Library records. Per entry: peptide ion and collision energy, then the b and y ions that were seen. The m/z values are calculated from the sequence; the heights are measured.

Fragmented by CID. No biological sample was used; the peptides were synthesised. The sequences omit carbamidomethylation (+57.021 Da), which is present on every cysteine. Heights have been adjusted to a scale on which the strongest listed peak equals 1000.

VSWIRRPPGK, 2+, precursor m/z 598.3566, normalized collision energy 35
187.11: 36 b(2)
204.13: 20 y(2)
301.19: 64 y(3)
373.19: 100 b(3)
398.24: 560 y(4)
399.74: 136 b(6)^2+
412.27: 45 y(7)^2+
448.27: 35 b(7)^2+
486.27: 63 b(4)
496.79: 237 b(8)^2+
505.31: 158 y(8)^2+
525.30: 1000 b(9)^2+
548.82: 87 y(9)^2+
554.34: 354 y(5)
642.37: 194 b(5)
710.44: 38 y(6)
798.47: 470 b(6)
823.53: 40 y(7)
895.53: 19 b(7)
992.58: 91 b(8)
1009.61: 8 y(8)
1049.60: 43 b(9)
1096.64: 4 y(9)

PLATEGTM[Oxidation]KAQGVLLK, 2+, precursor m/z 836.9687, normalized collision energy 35
260.20: 160 y(2)
282.18: 227 b(3)
373.28: 507 y(3)
383.23: 71 b(4)
472.35: 166 y(4)
473.24: 184 b(9)^2+
502.30: 17 y(9)^2+
512.27: 278 b(5)
529.37: 308 y(5)
569.29: 78 b(6)
581.34: 225 y(11)^2+
601.30: 270 b(12)^2+
650.83: 441 b(13)^2+
657.43: 191 y(6)
670.34: 123 b(7)
696.38: 374 y(13)^2+
707.37: 715 b(14)^2+
728.47: 654 y(7)
731.90: 358 y(14)^2+
763.92: 1000 b(15)^2+
788.44: 740 y(15)^2+
817.38: 128 b(8)
856.56: 422 y(8)
945.47: 139 b(9)
1003.60: 319 y(9)
1016.51: 337 b(10)
1104.64: 142 y(10)
1144.57: 159 b(11)
1161.67: 702 y(11)
1201.59: 66 b(12)
1290.71: 320 y(12)
1300.66: 364 b(13)
1391.76: 97 y(13)
1413.74: 662 b(14)
1462.79: 69 y(14)
1526.82: 135 b(15)
1575.88: 24 y(15)

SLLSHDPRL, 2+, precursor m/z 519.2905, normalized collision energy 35
201.12: 14 b(2)
250.65: 1 y(4)^2+
288.20: 3 y(2)
314.21: 7 b(3)
319.17: 11 y(5)^2+
327.17: 1 b(6)^2+
362.69: 25 y(6)^2+
375.69: 1 b(7)^2+
385.26: 1000 y(3)
401.24: 11 b(4)
419.23: 44 y(7)^2+
453.74: 113 b(8)^2+
475.77: 4 y(8)^2+
500.28: 16 y(4)
538.30: 13 b(5)
637.34: 20 y(5)
653.33: 867 b(6)
724.37: 31 y(6)
750.38: 1 b(7)
837.46: 12 y(7)
906.48: 7 b(8)

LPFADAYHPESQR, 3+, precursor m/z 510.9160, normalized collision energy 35
152.09: 2 y(2)^2+
175.12: 30 y(1)
195.61: 2 y(3)^2+
211.14: 135 b(2)
260.13: 6 y(4)^2+
303.18: 3 y(2)
308.66: 289 y(5)^2+
358.21: 60 b(3)
377.19: 55 y(6)^2+
390.21: 85 y(3)
429.25: 45 b(4)
458.22: 295 b(8)^2+
458.72: 295 y(7)^2+
494.24: 304 y(8)^2+
519.25: 39 y(4)
544.28: 77 b(5)
551.75: 597 y(9)^2+
571.27: 38 b(10)^2+
587.27: 1000 y(10)^2+
615.31: 29 b(6)
616.30: 479 y(5)
678.81: 215 b(12)^2+
753.36: 59 y(6)
778.38: 63 b(7)
915.44: 105 b(8)
916.43: 56 y(7)
987.46: 8 y(8)
1102.49: 6 y(9)
1173.53: 1 y(10)

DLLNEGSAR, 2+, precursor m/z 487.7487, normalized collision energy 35
175.12: 162 y(1)
229.12: 496 b(2)
246.16: 173 y(2)
260.13: 11 y(5)^2+
317.15: 29 y(6)^2+
333.19: 118 y(3)
342.20: 354 b(3)
373.69: 379 y(7)^2+
390.21: 691 y(4)
430.24: 182 y(8)^2+
456.25: 585 b(4)
519.25: 458 y(5)
585.29: 169 b(5)
633.30: 1000 y(6)
642.31: 88 b(6)
729.34: 111 b(7)
746.38: 719 y(7)
800.38: 56 b(8)
859.46: 11 y(8)

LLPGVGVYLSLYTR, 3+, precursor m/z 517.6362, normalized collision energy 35
175.12: 20 y(1)
227.18: 259 b(2)
276.17: 42 y(2)
320.18: 24 y(5)^2+
324.23: 3 b(3)
376.72: 12 y(6)^2+
381.25: 5 b(4)
439.23: 182 y(3)
458.25: 48 y(7)^2+
480.32: 31 b(5)
507.78: 11 y(8)^2+
536.30: 26 y(9)^2+
537.34: 7 b(6)
552.31: 37 y(4)
585.83: 14 y(10)^2+
636.41: 38 b(7)
639.35: 79 y(5)
662.87: 1000 y(12)^2+
719.41: 15 y(13)^2+
752.43: 15 y(6)
799.47: 28 b(8)
912.56: 23 b(9)
915.49: 7 y(7)
999.59: 9 b(10)
1014.56: 2 y(8)
1112.67: 1 b(11)

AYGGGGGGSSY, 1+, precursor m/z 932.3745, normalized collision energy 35
269.11: 7 y(2)
292.13: 3 b(3)
349.15: 7 b(4)
356.15: 8 y(3)
406.17: 7 b(5)
413.17: 14 y(4)
463.19: 78 b(6)
470.19: 39 y(5)
520.22: 52 b(7)
527.21: 114 y(6)
577.24: 106 b(8)
584.23: 142 y(7)
641.25: 190 y(8)
664.27: 171 b(9)
698.27: 1000 y(9)
751.30: 253 b(10)
861.34: 71 y(10)

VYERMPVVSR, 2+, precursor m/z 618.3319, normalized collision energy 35
175.12: 210 y(1)
262.15: 87 y(2)
263.14: 116 b(2)
279.17: 12 y(5)^2+
340.17: 37 b(5)^2+
344.69: 73 y(6)^2+
361.22: 84 y(3)
392.18: 60 b(3)
422.74: 978 y(7)^2+
438.23: 24 b(7)^2+
460.29: 97 y(4)
487.27: 223 y(8)^2+
531.28: 211 b(9)^2+
548.28: 466 b(4)
557.34: 1000 y(5)
568.80: 225 y(9)^2+
679.32: 231 b(5)
688.38: 830 y(6)
776.38: 70 b(6)
875.44: 436 b(7)
973.52: 35 y(8)
974.51: 390 b(8)
1061.54: 461 b(9)

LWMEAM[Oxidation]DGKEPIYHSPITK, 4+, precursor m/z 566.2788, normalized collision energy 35
228.13: 25 y(6)^3+
248.16: 20 y(2)
273.17: 87 y(5)^2+
282.49: 7 y(7)^3+
300.17: 1000 b(2)
341.70: 50 y(6)^2+
352.53: 3 y(9)^3+
361.24: 11 y(3)
395.55: 5 y(10)^3+
423.23: 69 y(7)^2+
431.21: 63 b(3)
438.25: 55 y(11)^3+
457.25: 287 y(12)^3+
458.30: 69 y(4)
479.77: 47 y(8)^2+
495.60: 46 y(13)^3+
528.30: 271 y(9)^2+
539.74: 30 b(9)^2+
544.61: 43 y(14)^3+
545.33: 148 y(5)
560.25: 29 b(4)
573.26: 11 b(14)^3+
592.82: 25 y(10)^2+
604.26: 56 b(10)^2+
611.30: 908 y(16)^3+
631.29: 13 b(5)
652.79: 15 b(11)^2+
656.87: 80 y(11)^2+
672.32: 20 b(17)^3+
682.39: 129 y(6)
685.38: 60 y(12)^2+
706.00: 45 b(18)^3+
742.89: 98 y(13)^2+
778.33: 14 b(6)
790.86: 15 b(13)^2+
816.41: 45 y(14)^2+
845.45: 53 y(7)
859.39: 48 b(14)^2+
893.35: 56 b(7)
916.45: 47 y(16)^2+
950.37: 6 b(8)
951.43: 8 b(16)^2+
958.54: 19 y(8)
1007.97: 4 b(17)^2+
1055.59: 13 y(9)
1078.47: 4 b(9)
1207.51: 3 b(10)

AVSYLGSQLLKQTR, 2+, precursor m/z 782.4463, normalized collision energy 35
258.14: 25 b(3)
276.17: 48 y(2)
404.23: 234 y(3)
421.21: 25 b(4)
487.29: 16 y(8)^2+
515.80: 80 y(9)^2+
532.32: 381 y(4)
534.29: 51 b(5)
572.35: 160 y(10)^2+
591.31: 15 b(6)
645.40: 267 y(5)
653.88: 248 y(11)^2+
678.35: 11 b(7)
695.39: 17 b(13)^2+
697.39: 705 y(12)^2+
746.93: 51 y(13)^2+
758.49: 221 y(6)
806.40: 18 b(8)
886.55: 148 y(7)
919.49: 100 b(9)
973.58: 238 y(8)
1030.60: 1000 y(9)
1032.57: 112 b(10)
1143.68: 246 y(10)
1160.67: 35 b(11)
1288.73: 72 b(12)
1306.75: 38 y(11)
1389.77: 27 b(13)
1393.78: 50 y(12)